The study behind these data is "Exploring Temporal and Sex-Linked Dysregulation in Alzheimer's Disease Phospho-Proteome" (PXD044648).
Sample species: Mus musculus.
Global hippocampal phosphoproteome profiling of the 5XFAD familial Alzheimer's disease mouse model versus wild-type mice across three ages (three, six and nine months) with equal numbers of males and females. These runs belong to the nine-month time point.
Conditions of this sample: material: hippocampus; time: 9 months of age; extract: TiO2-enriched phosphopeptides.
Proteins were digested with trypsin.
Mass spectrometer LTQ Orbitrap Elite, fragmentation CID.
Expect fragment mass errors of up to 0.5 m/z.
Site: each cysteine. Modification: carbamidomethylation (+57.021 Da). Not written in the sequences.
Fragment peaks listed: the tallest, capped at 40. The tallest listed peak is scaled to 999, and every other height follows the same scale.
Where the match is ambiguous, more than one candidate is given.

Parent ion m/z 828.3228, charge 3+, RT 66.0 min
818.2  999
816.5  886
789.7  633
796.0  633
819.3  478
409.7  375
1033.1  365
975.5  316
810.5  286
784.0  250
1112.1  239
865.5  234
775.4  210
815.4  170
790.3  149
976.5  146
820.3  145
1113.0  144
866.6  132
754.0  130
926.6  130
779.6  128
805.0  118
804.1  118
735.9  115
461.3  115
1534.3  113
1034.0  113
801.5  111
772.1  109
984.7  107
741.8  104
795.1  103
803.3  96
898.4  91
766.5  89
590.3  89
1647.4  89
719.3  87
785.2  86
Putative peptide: EMGTDGYS[+79.9663]DSEHYLPMEGQTR (prob. 65%); EMGTDGYSDS[+79.9663]EHYLPMEGQTR (prob. 25%)
Assignments under the best match: y4+ at 461.3, y5+ at 590.3, y7+ at 818.2, y7++ at 409.7, y14++ at 865.5, y16++ at 975.5, y17++ at 1033.1, y19++ at 1112.1, y19+++ at 741.8, b7+ at 754.0, y7-NH3+ at 801.5, y14-H3PO4++ at 816.5, y16-H3PO4++ at 926.6, prec-H3PO4+++ at 796.0, y7+ M+1 at 819.3